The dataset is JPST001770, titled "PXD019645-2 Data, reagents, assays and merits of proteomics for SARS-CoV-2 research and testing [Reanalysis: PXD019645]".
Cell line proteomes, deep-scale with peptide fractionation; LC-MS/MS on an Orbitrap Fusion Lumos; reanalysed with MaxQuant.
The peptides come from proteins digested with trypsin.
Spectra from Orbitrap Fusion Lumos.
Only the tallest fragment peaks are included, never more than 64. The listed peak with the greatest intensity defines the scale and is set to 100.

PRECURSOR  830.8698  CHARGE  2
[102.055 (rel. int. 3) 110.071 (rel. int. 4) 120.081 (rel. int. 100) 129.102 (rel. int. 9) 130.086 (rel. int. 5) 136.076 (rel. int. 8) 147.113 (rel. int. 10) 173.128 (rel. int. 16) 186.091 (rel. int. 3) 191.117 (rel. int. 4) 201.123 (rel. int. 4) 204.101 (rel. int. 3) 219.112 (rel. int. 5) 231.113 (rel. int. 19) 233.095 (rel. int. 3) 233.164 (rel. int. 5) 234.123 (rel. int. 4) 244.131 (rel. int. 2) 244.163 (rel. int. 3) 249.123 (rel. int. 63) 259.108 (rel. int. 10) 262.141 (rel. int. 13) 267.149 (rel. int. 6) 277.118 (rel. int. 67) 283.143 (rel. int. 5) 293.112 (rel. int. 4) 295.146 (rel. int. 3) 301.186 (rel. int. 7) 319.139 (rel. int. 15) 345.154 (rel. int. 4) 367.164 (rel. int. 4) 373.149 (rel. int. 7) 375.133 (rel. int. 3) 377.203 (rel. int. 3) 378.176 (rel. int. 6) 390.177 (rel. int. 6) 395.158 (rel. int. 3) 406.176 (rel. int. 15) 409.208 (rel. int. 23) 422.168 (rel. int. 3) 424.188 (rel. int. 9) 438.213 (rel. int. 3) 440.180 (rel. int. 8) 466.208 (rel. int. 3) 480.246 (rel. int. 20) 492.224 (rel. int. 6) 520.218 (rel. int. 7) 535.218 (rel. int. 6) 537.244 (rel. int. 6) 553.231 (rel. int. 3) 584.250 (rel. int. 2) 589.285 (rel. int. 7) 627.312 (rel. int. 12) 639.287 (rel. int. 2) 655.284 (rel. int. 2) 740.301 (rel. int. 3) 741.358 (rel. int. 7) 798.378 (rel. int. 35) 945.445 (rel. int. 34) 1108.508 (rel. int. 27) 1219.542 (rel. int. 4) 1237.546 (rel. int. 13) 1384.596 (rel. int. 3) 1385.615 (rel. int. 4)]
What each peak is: 147.113: y1+, 262.141: y2+, 409.208: y3+, 480.246: y4+, 627.312: y5+, 741.358: y6+, 798.378: y7+, 945.445: y8+, 1108.508: y9+, 1237.546: y10+, 277.118: b2+, 424.188: b3+, 553.231: b4+, 129.102: y1-H2O+, 130.086: y1-NH3+, 244.131: y2-H2O+, 1219.542: y10-H2O+, 259.108: b2-H2O+, 406.176: b3-H2O+, 535.218: b4-H2O+, 102.055: a1+, 249.123: a2+, 191.117: internal FA-CO, 219.112: internal FA, 267.149: internal FF-CO, 293.112: internal EY, 295.146: internal FF, 319.139: internal FGN, 390.177: internal GNFA, 422.168: internal FEY-H2O, 440.180: internal FEY, 466.208: internal FGNF, 120.081: F immonium, 136.076: Y immonium
Putative peptide: EFFEYFGNFAFDK
Estimated confidence: firm
Formula: C83H101N15O22
Calculated monoisotopic mass: 1659.7246 Da
Explained intensity: 78%
Backbone bonds with an ion: 11 of 12
Measured neutral mass: 1659.725 Da